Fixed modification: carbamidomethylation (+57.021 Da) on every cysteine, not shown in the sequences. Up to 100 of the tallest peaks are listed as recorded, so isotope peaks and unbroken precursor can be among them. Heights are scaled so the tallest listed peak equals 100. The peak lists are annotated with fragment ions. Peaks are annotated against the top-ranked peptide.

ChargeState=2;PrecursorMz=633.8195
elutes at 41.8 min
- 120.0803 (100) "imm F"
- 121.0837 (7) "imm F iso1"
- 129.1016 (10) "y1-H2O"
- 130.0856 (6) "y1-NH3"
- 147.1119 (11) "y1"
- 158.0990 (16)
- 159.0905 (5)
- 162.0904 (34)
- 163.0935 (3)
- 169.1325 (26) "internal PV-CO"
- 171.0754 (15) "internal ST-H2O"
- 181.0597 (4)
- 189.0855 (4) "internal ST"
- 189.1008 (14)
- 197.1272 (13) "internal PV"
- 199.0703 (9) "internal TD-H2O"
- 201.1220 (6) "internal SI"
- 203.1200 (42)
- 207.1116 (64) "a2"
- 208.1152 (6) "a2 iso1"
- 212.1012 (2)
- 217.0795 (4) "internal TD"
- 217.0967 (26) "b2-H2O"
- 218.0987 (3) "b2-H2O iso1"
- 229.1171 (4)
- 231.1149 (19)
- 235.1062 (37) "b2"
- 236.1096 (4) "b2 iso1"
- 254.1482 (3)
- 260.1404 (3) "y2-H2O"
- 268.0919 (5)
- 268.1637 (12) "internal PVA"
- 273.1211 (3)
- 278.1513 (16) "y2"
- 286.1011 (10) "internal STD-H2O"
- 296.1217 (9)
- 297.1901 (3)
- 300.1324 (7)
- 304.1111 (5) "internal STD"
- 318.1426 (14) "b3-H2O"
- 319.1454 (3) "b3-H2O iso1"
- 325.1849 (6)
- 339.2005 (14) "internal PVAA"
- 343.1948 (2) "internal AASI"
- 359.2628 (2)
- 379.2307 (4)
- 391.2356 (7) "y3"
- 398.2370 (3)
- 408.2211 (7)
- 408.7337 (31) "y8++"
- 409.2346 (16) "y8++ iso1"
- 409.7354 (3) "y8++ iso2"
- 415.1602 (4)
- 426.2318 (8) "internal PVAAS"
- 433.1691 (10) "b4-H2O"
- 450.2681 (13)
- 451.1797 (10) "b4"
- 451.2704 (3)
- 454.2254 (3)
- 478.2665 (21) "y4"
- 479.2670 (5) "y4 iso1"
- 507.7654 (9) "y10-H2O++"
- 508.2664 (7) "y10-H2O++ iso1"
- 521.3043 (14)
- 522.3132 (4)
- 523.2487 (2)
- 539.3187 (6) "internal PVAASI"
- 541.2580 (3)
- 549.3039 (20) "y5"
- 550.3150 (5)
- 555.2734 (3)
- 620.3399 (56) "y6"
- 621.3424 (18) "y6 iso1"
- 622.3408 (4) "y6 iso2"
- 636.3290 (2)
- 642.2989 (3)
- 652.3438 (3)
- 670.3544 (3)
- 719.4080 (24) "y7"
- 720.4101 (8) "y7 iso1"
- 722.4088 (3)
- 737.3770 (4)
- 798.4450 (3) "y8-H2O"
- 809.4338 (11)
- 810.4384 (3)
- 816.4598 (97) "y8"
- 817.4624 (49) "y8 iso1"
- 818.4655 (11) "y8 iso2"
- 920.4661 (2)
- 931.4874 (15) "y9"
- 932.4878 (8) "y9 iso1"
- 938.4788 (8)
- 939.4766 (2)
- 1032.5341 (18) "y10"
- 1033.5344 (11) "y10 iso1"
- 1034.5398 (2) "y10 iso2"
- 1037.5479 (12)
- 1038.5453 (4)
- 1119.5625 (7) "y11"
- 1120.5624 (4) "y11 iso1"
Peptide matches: {"FSTDPVAASIMK": "high, 99%"}
Intensity explained: 75% | Bonds covered: 11 of 11 | Source protein: UBX domain-containing protein 6 (UBXN6, Q9BZV1)

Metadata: This one is from Homo sapiens. Fragmented using HCD.